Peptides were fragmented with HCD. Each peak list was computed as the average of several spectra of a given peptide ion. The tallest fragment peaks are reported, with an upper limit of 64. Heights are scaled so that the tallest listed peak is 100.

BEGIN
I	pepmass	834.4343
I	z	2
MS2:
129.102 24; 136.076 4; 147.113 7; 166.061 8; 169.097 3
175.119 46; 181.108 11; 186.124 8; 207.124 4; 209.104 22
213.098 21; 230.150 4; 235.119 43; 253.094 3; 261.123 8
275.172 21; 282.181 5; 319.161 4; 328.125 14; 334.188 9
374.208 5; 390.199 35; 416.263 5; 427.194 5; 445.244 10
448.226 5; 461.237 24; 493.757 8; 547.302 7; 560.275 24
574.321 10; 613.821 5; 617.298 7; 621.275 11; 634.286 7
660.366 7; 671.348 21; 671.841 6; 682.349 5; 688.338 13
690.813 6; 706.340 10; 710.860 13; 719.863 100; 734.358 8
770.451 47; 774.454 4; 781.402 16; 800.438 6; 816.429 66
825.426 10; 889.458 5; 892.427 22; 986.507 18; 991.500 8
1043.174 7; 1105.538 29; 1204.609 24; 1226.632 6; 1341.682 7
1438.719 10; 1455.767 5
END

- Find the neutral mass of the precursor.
  The neutral mass is 1666.854 Da, from (m/z − 1.00728) × 2.

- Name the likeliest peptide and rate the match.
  {"TKPHVNVGTIGHVDHG": 0.99}

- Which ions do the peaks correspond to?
  207.12 -> internal PH-CO, 213.10 -> y2, 230.15 -> b2, 235.12 -> internal PH, 253.09 -> internal DH, 328.13 -> y3, 334.19 -> internal PHV, 427.19 -> y4, 448.23 -> internal PHVN, 547.30 -> internal PHVNV, 621.28 -> y6, 710.86 -> y14-H2O++, 719.86 -> y14++, 734.36 -> y7, 816.43 -> b8-NH3, 825.43 -> prec-H2O++, 892.43 -> y9, 991.50 -> y10, 1105.54 -> y11, 1204.61 -> y12, 1438.72 -> y14, 1455.77 -> b14

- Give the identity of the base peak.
  m/z 719.863 is assigned as y14++, that is, the last 14 residues (PHVNVGTIGHVDHG), charge 2+.

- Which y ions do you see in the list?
  y2, y3, y4, y6, y7, y9, y10, y11, y12 and y14.

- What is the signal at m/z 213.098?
  m/z 213.098 represents y2, namely the last 2 residues (HG), charge 1+.

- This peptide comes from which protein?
  Elongation factor Tu 2 (tufB, P0CE48), residues 9 to 24 (other genes whose proteins hold it: 1).